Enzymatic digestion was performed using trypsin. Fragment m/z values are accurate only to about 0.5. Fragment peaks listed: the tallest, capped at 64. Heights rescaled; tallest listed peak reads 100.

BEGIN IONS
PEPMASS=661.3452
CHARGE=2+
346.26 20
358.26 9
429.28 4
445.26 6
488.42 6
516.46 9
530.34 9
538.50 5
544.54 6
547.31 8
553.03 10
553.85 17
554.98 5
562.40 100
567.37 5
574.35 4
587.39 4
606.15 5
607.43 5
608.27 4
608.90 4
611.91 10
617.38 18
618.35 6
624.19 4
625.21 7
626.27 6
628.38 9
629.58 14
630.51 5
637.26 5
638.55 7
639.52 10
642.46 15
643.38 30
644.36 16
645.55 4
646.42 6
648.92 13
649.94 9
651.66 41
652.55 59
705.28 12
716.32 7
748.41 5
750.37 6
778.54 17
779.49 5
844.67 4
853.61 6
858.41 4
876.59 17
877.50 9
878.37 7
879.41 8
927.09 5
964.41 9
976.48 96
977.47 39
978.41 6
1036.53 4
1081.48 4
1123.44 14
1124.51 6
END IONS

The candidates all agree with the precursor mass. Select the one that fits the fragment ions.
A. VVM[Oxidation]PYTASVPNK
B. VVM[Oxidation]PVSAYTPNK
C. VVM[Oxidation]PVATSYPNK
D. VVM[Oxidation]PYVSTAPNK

Answer: D, VVM[Oxidation]PYVSTAPNK.

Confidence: firm, 99%
What each peak is:
562.40,y10(2+)
976.48,y9
652.55,parent-H2O(2+)
977.47,y9 iso1
346.26,b3
617.38,y6
1123.44,y10
705.28,b6
611.91,y11(2+)
358.26,y3
964.41,b9
530.34,y5
879.41,y8
716.32,y7
1124.51,y10 iso1
618.35,y6 iso1
429.28,y4